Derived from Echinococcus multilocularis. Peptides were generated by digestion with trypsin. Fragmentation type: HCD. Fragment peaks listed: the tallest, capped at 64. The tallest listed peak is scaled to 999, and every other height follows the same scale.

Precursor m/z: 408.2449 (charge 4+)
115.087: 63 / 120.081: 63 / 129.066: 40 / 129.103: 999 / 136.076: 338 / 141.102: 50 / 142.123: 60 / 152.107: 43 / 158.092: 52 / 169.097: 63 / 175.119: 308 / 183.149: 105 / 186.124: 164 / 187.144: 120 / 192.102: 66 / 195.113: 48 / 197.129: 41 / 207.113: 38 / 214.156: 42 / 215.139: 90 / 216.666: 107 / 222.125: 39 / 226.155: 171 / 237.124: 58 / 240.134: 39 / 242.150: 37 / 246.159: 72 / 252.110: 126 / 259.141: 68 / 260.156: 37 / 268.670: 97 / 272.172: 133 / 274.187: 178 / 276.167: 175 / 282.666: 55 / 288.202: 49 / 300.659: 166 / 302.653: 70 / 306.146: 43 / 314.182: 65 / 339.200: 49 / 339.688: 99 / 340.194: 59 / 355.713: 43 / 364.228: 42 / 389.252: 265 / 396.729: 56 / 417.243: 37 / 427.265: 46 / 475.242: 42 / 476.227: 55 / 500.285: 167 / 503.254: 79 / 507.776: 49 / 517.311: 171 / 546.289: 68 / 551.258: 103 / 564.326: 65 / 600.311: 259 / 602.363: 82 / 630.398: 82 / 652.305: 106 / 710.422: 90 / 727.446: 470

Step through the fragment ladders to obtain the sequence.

Precursor at m/z 408.2449 and 4+, hence neutral mass 1628.950 Da.

y ions in order from the C-terminus, measured from water plus a proton (19.018):
y1 175.119: +156.101 = R
y2 276.167: +101.048 = T
y3 389.252: +113.085 = L/I
y4 517.311: +128.059 = Q
y5 630.398: +113.087 = L/I
y6 727.446: +97.048 = P
From the last y ion up to MH+: 902.51 = a gap that this step does not resolve

Series: b; read from: N-terminus; start: a proton (1.007):
b2 186.124: +185.117 = a mass that would fit G + K
b3 314.182: +128.058 = Q
b4 427.265: +113.083 = L/I
b5 564.326: +137.061 = H

The complement of y 727.446 lies 339.19 from b 564.326: a gap that this step does not resolve

Combined: <185.117>QLH<339.19>PLQLTR. These steps give only the mass of each gap. L = Leu or Ile.

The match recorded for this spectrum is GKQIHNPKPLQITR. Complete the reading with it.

GK weighs 185.116, for the gap of 185.117.
NPK weighs 339.191, for the gap of 339.19.
Calculated mass 1628.947 Da; observed 1628.950 Da.

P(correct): 99%
Explained peaks: {"158.092": "y1-NH3", "169.097": "b2-NH3", "175.119": "y1", "186.124": "b2", "276.167": "y2", "282.666": "b5++", "314.182": "b3", "339.688": "b6++", "355.713": "y6-NH3++", "364.228": "y6++", "389.252": "y3", "427.265": "b4", "500.285": "y4-NH3", "517.311": "y4", "564.326": "b5", "630.398": "y5", "710.422": "y6-NH3", "727.446": "y6"}